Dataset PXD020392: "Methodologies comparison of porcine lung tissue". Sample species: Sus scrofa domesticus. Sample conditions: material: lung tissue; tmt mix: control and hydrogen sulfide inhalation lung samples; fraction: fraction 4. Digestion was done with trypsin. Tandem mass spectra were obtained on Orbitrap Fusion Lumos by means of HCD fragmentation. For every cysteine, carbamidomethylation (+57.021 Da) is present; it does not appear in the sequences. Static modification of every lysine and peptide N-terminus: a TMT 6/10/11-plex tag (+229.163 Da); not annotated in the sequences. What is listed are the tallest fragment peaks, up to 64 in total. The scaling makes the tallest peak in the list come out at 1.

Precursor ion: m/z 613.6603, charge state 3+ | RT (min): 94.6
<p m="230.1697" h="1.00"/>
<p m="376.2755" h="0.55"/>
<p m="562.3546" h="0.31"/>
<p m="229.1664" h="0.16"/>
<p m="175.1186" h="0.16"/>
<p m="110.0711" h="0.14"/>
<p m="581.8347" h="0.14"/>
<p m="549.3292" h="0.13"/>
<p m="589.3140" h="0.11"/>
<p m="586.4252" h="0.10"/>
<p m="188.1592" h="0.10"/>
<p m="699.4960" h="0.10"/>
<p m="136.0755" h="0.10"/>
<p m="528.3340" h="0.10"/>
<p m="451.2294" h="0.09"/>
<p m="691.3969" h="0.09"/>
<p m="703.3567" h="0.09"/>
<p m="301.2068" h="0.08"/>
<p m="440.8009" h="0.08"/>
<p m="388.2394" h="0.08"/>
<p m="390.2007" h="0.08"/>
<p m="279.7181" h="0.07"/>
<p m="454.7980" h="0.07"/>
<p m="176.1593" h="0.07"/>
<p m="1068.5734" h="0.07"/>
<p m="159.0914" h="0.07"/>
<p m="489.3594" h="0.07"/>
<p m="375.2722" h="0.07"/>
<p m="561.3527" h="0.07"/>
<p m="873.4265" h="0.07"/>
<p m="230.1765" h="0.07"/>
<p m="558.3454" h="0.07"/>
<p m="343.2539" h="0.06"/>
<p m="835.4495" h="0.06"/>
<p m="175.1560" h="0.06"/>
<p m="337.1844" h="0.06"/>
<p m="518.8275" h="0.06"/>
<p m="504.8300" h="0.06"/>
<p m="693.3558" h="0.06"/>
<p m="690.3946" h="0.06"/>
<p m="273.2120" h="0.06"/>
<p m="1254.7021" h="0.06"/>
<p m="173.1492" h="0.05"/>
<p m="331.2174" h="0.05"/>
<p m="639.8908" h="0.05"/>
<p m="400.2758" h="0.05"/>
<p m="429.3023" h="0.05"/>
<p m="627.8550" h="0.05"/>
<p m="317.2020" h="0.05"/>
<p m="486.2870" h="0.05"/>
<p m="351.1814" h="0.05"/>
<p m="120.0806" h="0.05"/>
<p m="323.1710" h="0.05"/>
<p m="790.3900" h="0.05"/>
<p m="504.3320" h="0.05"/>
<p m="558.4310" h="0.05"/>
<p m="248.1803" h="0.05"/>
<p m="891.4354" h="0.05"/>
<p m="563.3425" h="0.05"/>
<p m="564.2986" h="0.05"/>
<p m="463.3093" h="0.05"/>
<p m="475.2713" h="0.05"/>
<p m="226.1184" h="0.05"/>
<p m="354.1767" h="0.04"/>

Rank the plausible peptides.
SASNNSTIDSAWK (confident, 99%)

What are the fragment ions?
ion	m/z
immonium W	159.0914
whole tag	230.1697
b1	317.2020
y1	376.2755
b2	388.2394
b3	475.2713
y2	562.3546
b4	589.3140
b5	703.3567
b6	790.3900
y5	835.4495
b7-H2O	873.4265
b7	891.4354

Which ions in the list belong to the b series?
b1, b2, b3, b4, b5, b6 and b7.

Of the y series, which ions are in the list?
y1, y2 and y5.

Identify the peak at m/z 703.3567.
m/z 703.3567, ion b5, the first 5 residues (SASNN), charge 1+.

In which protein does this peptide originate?
E3 ubiquitin-protein ligase HUWE1 (HUWE1, A0A4X1V1Y8), residues 1672 to 1684 (shared; other genes: 5).